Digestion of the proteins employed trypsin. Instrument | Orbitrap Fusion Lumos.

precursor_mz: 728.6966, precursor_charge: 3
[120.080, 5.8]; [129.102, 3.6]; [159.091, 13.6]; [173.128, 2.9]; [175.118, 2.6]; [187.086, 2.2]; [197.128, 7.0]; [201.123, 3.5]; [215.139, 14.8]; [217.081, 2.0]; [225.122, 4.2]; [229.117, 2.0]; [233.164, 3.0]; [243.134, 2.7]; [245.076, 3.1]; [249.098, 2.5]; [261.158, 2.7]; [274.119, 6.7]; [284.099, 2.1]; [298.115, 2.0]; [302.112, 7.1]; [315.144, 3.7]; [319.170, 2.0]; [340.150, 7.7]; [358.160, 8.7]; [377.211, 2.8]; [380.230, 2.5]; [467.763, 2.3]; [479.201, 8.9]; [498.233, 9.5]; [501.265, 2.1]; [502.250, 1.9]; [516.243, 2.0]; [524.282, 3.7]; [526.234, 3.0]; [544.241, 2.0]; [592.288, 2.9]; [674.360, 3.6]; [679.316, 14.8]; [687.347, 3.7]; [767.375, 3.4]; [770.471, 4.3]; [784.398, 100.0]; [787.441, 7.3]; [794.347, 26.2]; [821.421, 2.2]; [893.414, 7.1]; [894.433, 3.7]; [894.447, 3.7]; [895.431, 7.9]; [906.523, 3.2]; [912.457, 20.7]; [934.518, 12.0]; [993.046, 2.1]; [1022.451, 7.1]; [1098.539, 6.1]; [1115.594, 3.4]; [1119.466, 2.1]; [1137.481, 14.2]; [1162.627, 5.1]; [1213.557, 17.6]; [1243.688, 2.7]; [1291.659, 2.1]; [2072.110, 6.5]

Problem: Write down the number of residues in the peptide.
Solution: Its length is 19 residues.

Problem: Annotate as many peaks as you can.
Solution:
F immonium: 120.080
y1: 175.118
b4-NH3(2+): 229.117
b2: 249.098
y3: 319.170
int(IDE-H2O): 340.150
int(IDE): 358.160
b8(2+): 467.763
y4: 479.201
b5-NH3: 544.241
y5: 592.288
b6: 674.360
y6: 679.316
b12-NH3(2+): 687.347
b7: 787.441
y7: 794.347
y8: 893.414
y16-H2O(2+): 895.431
a8: 906.523
b8: 934.518
y9: 1022.451
y10-H2O: 1119.466
y10: 1137.481
b10: 1162.627
b11: 1291.659

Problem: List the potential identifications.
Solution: (-17.03)-QHKPSIIFIDEVDSLC(+57.02)GSR
Conf.: 99%
Other possibilities: none close

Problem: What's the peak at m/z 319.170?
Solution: m/z 319.170 is identified as y3, representing the last 3 residues (GSR), charge 1+.